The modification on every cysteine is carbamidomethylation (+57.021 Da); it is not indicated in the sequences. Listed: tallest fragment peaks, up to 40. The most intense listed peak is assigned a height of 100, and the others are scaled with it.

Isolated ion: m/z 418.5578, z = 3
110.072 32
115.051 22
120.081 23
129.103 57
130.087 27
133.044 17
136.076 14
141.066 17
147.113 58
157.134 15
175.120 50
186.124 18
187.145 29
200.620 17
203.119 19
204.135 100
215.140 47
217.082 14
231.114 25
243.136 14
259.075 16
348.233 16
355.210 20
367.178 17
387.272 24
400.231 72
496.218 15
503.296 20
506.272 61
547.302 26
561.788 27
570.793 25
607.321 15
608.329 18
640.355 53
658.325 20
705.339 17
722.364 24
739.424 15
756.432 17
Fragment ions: y1 +R at 175.120, y4 +EAK at 503.296, y5 +H at 640.355, y6 +V at 739.424, y9(2+) +GTN at 506.272, y10(2+) +E at 570.793, b2 +LE at 243.136, y10-H2O(2+) at 561.788, a2 at 215.140, immonium H at 110.072
Call: LEGTNVHEAKR
P(correct): 99%
Mods: none
Calculated monoisotopic mass: 1252.6524 Da
Mass error: -0.7 ppm
Share of listed intensity explained: 30%
Backbone bonds with an ion: 6 of 10
Protein match: Succinate--CoA ligase [GDP-forming] subunit beta, mitochondrial (suclg2, F1R7X5)
Location: 393-403
Organism: Danio rerio
Residues the ladder does not order: G3-N5, E8-K10

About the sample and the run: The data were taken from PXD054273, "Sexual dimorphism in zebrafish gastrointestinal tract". This one is from Danio rerio. The sample was digested using trypsin. Instrument: Q Exactive HF, HCD.